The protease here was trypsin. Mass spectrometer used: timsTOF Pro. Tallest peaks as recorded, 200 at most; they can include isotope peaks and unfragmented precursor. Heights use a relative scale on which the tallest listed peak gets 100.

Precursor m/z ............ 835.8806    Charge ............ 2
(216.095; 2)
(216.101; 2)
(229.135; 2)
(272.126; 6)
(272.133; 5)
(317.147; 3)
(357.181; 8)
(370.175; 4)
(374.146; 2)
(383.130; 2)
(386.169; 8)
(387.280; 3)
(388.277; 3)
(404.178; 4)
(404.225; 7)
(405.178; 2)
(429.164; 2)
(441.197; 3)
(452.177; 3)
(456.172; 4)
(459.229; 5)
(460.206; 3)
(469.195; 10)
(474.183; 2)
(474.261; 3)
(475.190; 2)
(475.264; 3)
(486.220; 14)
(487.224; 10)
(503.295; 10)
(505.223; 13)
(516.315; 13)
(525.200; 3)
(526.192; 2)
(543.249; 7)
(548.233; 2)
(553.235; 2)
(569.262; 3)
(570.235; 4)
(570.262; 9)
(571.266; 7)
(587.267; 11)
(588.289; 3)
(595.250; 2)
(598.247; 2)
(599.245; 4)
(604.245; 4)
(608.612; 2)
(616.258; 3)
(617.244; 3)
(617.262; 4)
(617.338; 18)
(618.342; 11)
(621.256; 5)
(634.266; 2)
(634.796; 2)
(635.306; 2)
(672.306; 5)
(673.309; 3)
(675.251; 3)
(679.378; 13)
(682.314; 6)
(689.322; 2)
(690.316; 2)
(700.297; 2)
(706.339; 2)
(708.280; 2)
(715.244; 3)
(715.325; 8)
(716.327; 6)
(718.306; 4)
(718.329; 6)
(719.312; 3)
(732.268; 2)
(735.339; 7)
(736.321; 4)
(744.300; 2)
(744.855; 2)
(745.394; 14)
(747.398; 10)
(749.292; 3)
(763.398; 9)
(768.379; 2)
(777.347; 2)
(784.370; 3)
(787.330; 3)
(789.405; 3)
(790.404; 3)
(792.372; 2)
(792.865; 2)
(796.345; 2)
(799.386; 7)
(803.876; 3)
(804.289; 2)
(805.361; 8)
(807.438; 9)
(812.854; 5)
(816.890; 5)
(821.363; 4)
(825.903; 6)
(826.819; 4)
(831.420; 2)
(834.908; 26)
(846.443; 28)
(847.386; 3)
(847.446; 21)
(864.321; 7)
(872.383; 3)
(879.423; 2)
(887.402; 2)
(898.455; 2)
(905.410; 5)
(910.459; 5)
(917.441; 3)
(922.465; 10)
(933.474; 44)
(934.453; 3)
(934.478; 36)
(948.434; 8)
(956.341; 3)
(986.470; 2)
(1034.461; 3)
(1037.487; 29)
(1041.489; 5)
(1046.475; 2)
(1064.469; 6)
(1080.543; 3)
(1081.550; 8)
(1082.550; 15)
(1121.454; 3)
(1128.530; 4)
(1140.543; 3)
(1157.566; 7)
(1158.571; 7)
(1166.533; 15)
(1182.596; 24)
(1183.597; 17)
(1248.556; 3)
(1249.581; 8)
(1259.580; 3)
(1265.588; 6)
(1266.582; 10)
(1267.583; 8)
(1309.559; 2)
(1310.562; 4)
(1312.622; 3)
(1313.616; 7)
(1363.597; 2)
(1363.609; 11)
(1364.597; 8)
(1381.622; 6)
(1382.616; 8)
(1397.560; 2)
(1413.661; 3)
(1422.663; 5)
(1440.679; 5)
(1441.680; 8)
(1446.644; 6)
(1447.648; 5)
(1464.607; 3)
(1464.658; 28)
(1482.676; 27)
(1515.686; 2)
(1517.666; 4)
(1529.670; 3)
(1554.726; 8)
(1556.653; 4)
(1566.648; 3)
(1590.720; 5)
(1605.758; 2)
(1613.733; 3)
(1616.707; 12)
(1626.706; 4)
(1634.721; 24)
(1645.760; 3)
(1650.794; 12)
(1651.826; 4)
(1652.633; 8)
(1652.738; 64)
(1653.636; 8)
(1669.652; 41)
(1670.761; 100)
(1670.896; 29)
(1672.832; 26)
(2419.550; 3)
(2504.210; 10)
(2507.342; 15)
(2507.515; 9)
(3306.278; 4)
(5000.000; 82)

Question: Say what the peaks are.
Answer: b3-H2O+ = 272.126 | b4-H2O+ = 386.169 | b4+ = 404.178 | b4+ M+1 = 405.178 | b5+ = 505.223 | y4+ = 516.315 | b6-H2O+ = 616.258 | b6-NH3+ = 617.244 | b6+ = 634.266 | y5+ = 679.378 | y11-H2O++ = 682.314 | b7-NH3+ = 732.268 | b7+ = 749.292 | y13++ = 792.372 | y6+ = 807.438 | b8+ = 864.321 | y7+ = 922.465 | y8+ = 1037.487 | y9+ = 1166.533 | y10-H2O+ = 1249.581 | y11-H2O+ = 1363.609 | y11-NH3+ = 1364.597 | y11+ = 1381.622 | y11+ M+1 = 1382.616 | b12+ = 1397.560 | y12-H2O+ = 1464.658 | y12+ = 1482.676 | p+ = 1670.761

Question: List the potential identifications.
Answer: STTNTEDDQYELVR (confidence 99%)

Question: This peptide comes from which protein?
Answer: RUN domain-containing protein (XAT740_LOCUS8929, A0A814AS79, Adineta ricciae), residues 390 to 403; the same sequence is also encoded elsewhere (other genes: 1).